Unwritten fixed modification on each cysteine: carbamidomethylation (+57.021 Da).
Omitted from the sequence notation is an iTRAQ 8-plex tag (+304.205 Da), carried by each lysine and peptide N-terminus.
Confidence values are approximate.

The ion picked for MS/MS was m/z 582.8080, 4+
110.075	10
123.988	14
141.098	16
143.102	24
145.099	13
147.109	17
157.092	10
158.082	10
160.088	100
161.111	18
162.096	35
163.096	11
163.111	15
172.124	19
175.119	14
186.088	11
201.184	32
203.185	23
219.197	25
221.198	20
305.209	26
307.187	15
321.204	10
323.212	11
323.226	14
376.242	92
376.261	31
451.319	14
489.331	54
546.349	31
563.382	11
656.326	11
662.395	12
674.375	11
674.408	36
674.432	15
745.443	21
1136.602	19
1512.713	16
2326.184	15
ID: ALGQAASDSSGPEDMKR (90%)
Calculated monoisotopic mass: 2327.2001 Da; Precursor error: +1.2 ppm; Share of listed intensity explained: 34%; From protein: BOS complex subunit NOMO1 (Nomo1, Q6GQT9); Taxon: Mus musculus; Observed mass: 2327.203 Da
Annotation:
110.075	10 [?]
123.988	14 [?]
141.098	16 [?]
143.102	24 [?]
145.099	13 [?]
147.109	17 [?]
157.092	10 [?]
158.082	10 [?]
160.088	100 [?]
161.111	18 [?]
162.096	35 [?]
163.096	11 [?]
163.111	15 [?]
172.124	19 [?]
175.119	14 [y1]
186.088	11 [?]
201.184	32 [?]
203.185	23 [?]
219.197	25 [?]
221.198	20 [?]
305.209	26 [intact tag]
307.187	15 [?]
321.204	10 [?]
323.212	11 [?]
323.226	14 [?]
376.242	92 [b1]
376.261	31 [?]
451.319	14 [?]
489.331	54 [b2]
546.349	31 [b3]
563.382	11 [?]
656.326	11 [?]
662.395	12 [?]
674.375	11 [?]
674.408	36 [b4]
674.432	15 [?]
745.443	21 [b5]
1136.602	19 [y7]
1512.713	16 [y11]
2326.184	15 [?]

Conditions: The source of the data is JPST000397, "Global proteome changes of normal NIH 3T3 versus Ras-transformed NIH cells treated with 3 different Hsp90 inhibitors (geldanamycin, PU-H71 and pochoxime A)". Sample origin: Mus musculus. Experimental condition: material: cultured fibroblast cells; time: 24 h treatment; medium: DMEM with 10% fetal bovine serum; mixed in run: normal NIH-3T3 and Ras-transformed NIH-3T3 cells treated with vehicle (DMSO), geldanamycin, PU-H71 or pochoxime A. Protein digestion was performed with trypsin. Mass spectrometer used: TripleTOF 5600.